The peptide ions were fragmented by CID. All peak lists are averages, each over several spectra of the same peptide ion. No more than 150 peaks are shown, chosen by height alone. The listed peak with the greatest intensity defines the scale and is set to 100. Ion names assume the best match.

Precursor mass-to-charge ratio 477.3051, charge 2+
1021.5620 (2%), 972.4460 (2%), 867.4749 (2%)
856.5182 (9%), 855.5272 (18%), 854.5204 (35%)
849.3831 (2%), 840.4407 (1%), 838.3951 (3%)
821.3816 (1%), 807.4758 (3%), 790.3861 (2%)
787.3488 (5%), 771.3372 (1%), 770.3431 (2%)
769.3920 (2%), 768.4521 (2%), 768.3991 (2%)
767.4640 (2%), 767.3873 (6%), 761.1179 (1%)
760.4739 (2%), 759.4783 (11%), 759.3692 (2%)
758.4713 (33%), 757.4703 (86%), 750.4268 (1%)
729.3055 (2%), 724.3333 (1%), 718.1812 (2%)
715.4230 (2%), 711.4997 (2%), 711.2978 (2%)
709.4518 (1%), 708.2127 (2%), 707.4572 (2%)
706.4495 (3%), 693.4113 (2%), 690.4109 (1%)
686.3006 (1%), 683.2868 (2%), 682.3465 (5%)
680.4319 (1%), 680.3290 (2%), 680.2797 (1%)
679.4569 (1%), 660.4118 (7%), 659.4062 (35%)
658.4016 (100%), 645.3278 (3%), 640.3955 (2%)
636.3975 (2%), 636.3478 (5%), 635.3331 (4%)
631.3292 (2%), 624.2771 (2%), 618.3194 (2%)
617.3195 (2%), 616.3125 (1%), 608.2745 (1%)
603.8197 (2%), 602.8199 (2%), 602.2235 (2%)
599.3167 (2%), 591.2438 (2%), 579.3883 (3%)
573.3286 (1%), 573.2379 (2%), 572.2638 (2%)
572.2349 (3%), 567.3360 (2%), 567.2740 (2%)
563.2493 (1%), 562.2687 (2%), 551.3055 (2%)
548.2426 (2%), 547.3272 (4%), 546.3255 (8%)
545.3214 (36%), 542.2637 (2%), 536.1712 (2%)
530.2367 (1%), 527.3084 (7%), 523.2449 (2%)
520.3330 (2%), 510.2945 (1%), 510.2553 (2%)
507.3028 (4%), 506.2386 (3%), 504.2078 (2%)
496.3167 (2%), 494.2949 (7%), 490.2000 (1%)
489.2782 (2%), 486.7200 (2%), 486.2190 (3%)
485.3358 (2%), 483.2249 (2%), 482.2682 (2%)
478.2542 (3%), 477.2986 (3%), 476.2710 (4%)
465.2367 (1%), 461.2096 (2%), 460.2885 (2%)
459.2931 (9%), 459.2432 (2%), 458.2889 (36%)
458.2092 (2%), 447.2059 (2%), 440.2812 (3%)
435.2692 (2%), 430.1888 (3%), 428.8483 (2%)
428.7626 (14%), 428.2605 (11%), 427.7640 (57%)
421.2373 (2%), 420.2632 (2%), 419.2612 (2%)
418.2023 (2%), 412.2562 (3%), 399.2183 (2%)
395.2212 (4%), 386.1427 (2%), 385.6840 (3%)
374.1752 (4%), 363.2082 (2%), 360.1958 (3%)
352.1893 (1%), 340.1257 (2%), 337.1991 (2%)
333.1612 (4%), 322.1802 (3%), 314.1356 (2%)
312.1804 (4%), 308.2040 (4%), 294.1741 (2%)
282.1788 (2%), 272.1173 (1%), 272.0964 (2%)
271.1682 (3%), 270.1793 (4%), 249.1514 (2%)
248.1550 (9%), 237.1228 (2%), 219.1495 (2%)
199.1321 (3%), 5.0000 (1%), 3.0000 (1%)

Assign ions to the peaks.
248.1550 y2
458.2889 y4
545.3214 y5
658.4016 y6
757.4703 y7
854.5204 y8
427.7640 y8^2
807.4758 b8
440.2812 y4-H2O
527.3084 y5-H2O
640.3955 y6-H2O
477.2986 p^2
399.2183 internal-SPIT
494.2949 internal-PVISP
428.2605 y8^2 13C
459.2931 y4 13C
460.2885 y4 13C2
546.3255 y5 13C
547.3272 y5 13C2
659.4062 y6 13C
660.4118 y6 13C2
758.4713 y7 13C
759.4783 y7 13C2
760.4739 y7 13C3
855.5272 y8 13C
856.5182 y8 13C2

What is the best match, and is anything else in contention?
VPVISPITK
P(correct): 0.99

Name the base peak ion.
Peak m/z 658.4016 -> y6: the last 6 residues (ISPITK), charge 1+.

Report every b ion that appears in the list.
b8.

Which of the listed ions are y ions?
y2, y4, y5, y6, y7 and y8.

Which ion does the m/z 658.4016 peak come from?
At m/z 658.4016 the ion is y6, which denotes the last 6 residues (ISPITK), charge 1+.